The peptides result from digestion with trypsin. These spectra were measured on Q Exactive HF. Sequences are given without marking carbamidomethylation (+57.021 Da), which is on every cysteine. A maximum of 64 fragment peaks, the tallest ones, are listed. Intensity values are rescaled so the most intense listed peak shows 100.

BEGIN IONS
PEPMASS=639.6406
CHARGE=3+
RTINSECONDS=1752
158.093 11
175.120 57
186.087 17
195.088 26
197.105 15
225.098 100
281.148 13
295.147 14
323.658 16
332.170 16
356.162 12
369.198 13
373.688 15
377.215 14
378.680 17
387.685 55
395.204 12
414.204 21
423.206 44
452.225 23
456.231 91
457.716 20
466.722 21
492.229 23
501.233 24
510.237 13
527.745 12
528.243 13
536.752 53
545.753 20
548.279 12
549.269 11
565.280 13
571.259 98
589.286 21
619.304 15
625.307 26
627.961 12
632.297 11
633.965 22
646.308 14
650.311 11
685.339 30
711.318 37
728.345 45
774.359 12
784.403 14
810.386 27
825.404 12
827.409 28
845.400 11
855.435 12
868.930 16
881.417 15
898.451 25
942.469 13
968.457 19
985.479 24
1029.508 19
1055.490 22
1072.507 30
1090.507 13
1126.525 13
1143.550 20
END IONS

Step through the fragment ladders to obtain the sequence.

Neutral precursor mass: 1915.900 Da, from m/z 639.6406 at charge 3+.

y fragments, read from the C-terminus, starting with one water and one proton (19.018):
y1 175.120: +156.102 = R
y3 369.198: +194.078 = maybe G + H; order not shown
y4 456.231: +87.033 = S
y5 571.259: +115.028 = D
y6 728.345: +157.086 = R(+0.98)
y7 827.409: +99.064 = V
y8 898.451: +71.042 = A
y9 985.479: +87.028 = S
y10 1072.507: +87.028 = S
y11 1143.550: +71.043 = A
From the last y ion to the intact peptide (MH+): 773.36 = a gap, left open

b series (read from the N-terminus; start 1.007, a proton):
b2 225.098: +224.091 = maybe H + S; order not shown
b4 395.204: +170.106 = maybe A + V, or G + L/I; order not shown
b5 452.225: +57.021 = G
b6 589.286: +137.061 = H
b7 646.308: +57.022 = G
b8 774.359: +128.051 = Q
b9 845.400: +71.041 = A
b? 1090.507: +245.107 = a gap, left open

Putting the steps together: <gap 224.091><gap 170.106>GHGQASSAVR[Deamidated]DS<gap 194.078>R. This is not a full sequence.

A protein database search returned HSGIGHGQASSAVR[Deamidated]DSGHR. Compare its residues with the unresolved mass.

Gap 224.091 -> HS (224.091)
Gap 170.106 -> GI (170.106)
Gap 194.078 -> GH (194.080)
Its calculated mass is 1915.900 Da, and the precursor gives 1915.900.

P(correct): 0.90
Peak identities:
175.12	y1
369.20	y3
456.23	y4
571.26	y5
728.35	y6
827.41	y7
414.20	y7(2+)
898.45	y8
985.48	y9
1072.51	y10
536.75	y10(2+)
1143.55	y11
225.10	b2
395.20	b4
452.23	b5
589.29	b6
295.15	b6(2+)
646.31	b7
323.66	b7(2+)
774.36	b8
387.69	b8(2+)
845.40	b9
423.21	b9(2+)
466.72	b10(2+)
510.24	b11(2+)
1090.51	b12
545.75	b12(2+)
158.09	y1-NH3
711.32	y6-NH3
356.16	y6-NH3(2+)
810.39	y7-NH3
881.42	y8-NH3
968.46	y9-NH3
1055.49	y10-NH3
527.75	y10-H2O(2+)
528.24	y10-NH3(2+)
1126.53	y11-NH3
378.68	b8-H2O(2+)
457.72	b10-H2O(2+)
501.23	b11-H2O(2+)
197.11	a2
633.97	prec-NH3(3+)
186.09	int(GQ)
195.09	int(GH)